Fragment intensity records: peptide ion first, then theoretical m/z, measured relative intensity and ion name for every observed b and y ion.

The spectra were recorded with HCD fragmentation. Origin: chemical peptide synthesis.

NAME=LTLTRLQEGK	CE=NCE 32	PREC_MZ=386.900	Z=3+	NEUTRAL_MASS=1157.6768
#M/Z,INTENSITY,Ion
147.113,0.420,y1
204.134,1.000,y2
215.139,0.410,b2
333.177,0.160,y3
365.714,0.030,y6^2
416.238,0.380,y7^2
461.235,0.030,y4
472.780,0.960,y8^2
523.304,0.810,y9^2
574.320,0.080,y5
585.372,0.080,b5
730.421,0.090,y6
831.468,0.470,y7
944.552,0.050,y8

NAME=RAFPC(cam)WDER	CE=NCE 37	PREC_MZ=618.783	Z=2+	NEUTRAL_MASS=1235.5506
#M/Z,INTENSITY,Ion
175.119,0.410,y1
228.146,0.030,b2
304.162,1.000,y2
375.214,0.130,b3
419.188,0.020,y3
431.679,0.020,y6^2
472.267,0.010,b4
605.268,0.020,y4
632.297,0.100,b5
765.298,0.030,y5
818.377,0.040,b6
862.351,0.160,y6
933.404,0.530,b7
1009.420,0.070,y7
1062.446,0.040,b8
1080.457,0.110,y8

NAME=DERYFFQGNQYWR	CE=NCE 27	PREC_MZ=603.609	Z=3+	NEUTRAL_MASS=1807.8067
#M/Z,INTENSITY,Ion
175.119,0.200,y1
245.077,0.030,b2
262.634,0.020,y3^2
326.664,0.030,y4^2
356.158,0.060,b5^2
361.198,0.330,y2
383.685,0.030,y5^2
401.178,0.070,b3
412.196,0.020,y6^2
429.693,0.120,b6^2
476.225,0.050,y7^2
493.722,0.070,b7^2
522.233,0.060,b8^2
524.262,0.480,y3
549.759,0.020,y8^2
564.241,0.160,b4
579.254,0.010,b9^2
643.283,0.080,b10^2
652.320,0.320,y4
711.310,0.950,b5
766.363,0.240,y5
782.876,0.040,y11^2
823.385,1.000,y6
858.378,0.550,b6
951.443,0.210,y7
986.437,0.180,b7
1043.458,0.100,b8
1098.512,0.030,y8
1157.501,0.040,b9
1285.560,0.020,b10

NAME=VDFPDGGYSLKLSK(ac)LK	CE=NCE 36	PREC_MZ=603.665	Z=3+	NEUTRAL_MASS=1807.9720
#M/Z,INTENSITY,Ion
147.113,0.240,y1
215.103,0.490,b2
260.197,0.160,y2
362.171,0.020,b3
430.302,0.120,y3
479.818,0.030,y8^2
517.334,0.260,y4
589.861,0.070,y10^2
618.372,0.570,y11^2
630.419,0.400,y5
675.885,0.710,y12^2
724.411,1.000,y13^2
758.513,0.320,y6
797.946,0.080,y14^2
871.598,0.140,y7
958.630,0.250,y8
1178.714,0.030,y10
1235.736,0.130,y11
1350.763,0.180,y12

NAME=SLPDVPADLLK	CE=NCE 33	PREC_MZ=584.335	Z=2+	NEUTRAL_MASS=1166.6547
#M/Z,INTENSITY,Ion
147.113,0.070,y1
201.123,0.090,b2
260.197,0.030,y2
328.703,0.020,y6^2
373.281,0.070,y3
484.277,0.640,y9^2
488.308,0.040,y4
559.345,0.030,y5
656.398,1.000,y6
680.361,0.020,b7
755.466,0.320,y7
870.493,0.290,y8
967.546,0.360,y9

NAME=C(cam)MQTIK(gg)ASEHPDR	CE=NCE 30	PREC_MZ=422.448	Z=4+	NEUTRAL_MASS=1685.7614
#M/Z,INTENSITY,Ion
175.119,0.270,y1
194.103,0.170,y3^2
262.632,0.200,y4^2
290.146,0.070,y2
292.078,0.180,b2
327.154,0.060,y5^2
351.841,0.040,y8^3
370.670,0.240,y6^2
387.199,1.000,y3
389.535,0.050,y9^3
406.188,0.700,y7^2
420.137,0.210,b3
521.185,0.250,b4
524.258,0.240,y4
527.257,0.380,y8^2
583.799,0.070,y9^2
634.323,0.030,y10^2
653.300,0.110,y5
740.332,0.290,y6
811.369,0.180,y7
1053.507,0.020,y8

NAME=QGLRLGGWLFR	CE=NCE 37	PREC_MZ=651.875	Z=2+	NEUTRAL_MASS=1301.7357
#M/Z,INTENSITY,Ion
175.119,1.000,y1
186.087,0.130,b2
299.171,0.090,b3
322.187,0.140,y2
434.743,0.020,b8^2
435.271,0.120,y3
455.272,0.100,b4
491.285,0.020,b9^2
502.793,0.050,y8^2
559.335,0.010,y9^2
568.357,0.010,b5
587.846,0.020,y10^2
621.351,0.080,y4
678.372,0.160,y5
682.399,0.130,b7
735.394,0.810,y6
848.478,0.620,y7
868.479,0.390,b8
981.563,0.300,b9
1128.631,0.150,b10

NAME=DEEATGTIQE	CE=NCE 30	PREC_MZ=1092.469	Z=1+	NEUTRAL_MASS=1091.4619
#M/Z,INTENSITY,Ion
245.077,0.639,b2
276.119,1.000,y2
374.119,0.935,b3
389.203,0.312,y3
445.157,0.951,b4
546.204,0.688,b5
547.272,0.115,y5
603.226,0.229,b6
648.320,0.115,y6
704.273,0.475,b7
817.357,0.115,b8

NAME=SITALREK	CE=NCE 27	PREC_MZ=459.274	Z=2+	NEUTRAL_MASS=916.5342
#M/Z,INTENSITY,Ion
147.113,0.110,y1
201.123,0.260,b2
276.155,0.010,y2
302.171,0.050,b3
359.216,0.390,y6^2
386.222,0.010,b7^2
415.758,0.050,y7^2
432.257,0.040,y3
545.341,0.120,y4
616.378,0.200,y5
717.425,1.000,y6
771.436,0.030,b7

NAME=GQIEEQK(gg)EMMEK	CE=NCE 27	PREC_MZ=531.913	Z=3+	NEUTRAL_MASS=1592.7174
#M/Z,INTENSITY,Ion
147.113,0.250,y1
186.087,0.610,b2
276.155,0.120,y2
299.171,0.060,b3
407.196,0.140,y3
455.212,0.110,y6^2
519.241,0.060,y7^2
538.236,0.250,y4
583.763,0.170,y8^2
648.284,0.330,y9^2
667.279,0.310,y5
704.826,1.000,y10^2
909.417,0.160,y6
1037.475,0.070,y7
1166.518,0.160,y8

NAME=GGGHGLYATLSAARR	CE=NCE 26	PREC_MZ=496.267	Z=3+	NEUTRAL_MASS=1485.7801
#M/Z,INTENSITY,Ion
309.131,0.250,b4
504.783,0.250,y9^2
561.325,0.125,y10^2
589.836,1.000,y11^2